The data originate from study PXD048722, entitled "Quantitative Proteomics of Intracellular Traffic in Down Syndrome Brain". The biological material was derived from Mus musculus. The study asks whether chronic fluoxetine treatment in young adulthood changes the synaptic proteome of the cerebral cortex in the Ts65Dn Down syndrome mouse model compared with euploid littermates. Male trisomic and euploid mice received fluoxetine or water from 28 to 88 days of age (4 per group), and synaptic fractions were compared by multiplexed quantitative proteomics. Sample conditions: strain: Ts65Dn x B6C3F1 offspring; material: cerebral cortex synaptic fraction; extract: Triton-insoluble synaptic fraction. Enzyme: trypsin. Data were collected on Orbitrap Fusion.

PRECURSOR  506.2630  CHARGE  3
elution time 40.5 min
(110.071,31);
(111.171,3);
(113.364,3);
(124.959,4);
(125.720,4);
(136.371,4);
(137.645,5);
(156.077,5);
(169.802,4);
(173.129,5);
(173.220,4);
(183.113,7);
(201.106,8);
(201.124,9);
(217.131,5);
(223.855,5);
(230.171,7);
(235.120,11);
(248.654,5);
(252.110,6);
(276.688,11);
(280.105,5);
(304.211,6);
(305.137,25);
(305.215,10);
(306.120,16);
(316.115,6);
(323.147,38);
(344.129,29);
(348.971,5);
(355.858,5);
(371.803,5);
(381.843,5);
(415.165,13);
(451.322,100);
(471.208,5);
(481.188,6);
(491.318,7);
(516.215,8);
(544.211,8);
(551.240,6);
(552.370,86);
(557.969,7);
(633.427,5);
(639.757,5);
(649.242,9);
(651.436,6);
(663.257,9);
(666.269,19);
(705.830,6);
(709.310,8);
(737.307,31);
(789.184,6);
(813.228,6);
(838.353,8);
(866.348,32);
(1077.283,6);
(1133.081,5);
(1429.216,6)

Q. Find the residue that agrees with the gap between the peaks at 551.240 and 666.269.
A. The step is 115.029; aspartate (D) has residue mass 115.027 and matches it.

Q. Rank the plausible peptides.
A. {"ANHPMDAEVTK[TMTpro]": "99%"}

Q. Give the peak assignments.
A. 110.071 [imm. H]; 173.129 [int(VT-CO)]; 183.113 [int(VT-H2O)]; 201.124 [int(VT)]; 235.120 [int(HP)]; 252.110 [int(NH)]; 276.688 [y2^2]; 305.137 [b3-H2O]; 305.215 [intact tag]; 306.120 [b3-NH3]; 316.115 [int(DAE)]; 323.147 [b3]; 344.129 [int(PMD)]; 415.165 [int(PMDA)]; 451.322 [y1]; 481.188 [int(HPMD)]; 544.211 [int(PMDAE)]; 551.240 [b5]; 552.370 [y2]; 633.427 [y3-H2O]; 649.242 [b6-NH3]; 651.436 [y3]; 666.269 [b6]; 709.310 [a7]; 737.307 [b7]; 838.353 [a8]; 866.348 [b8]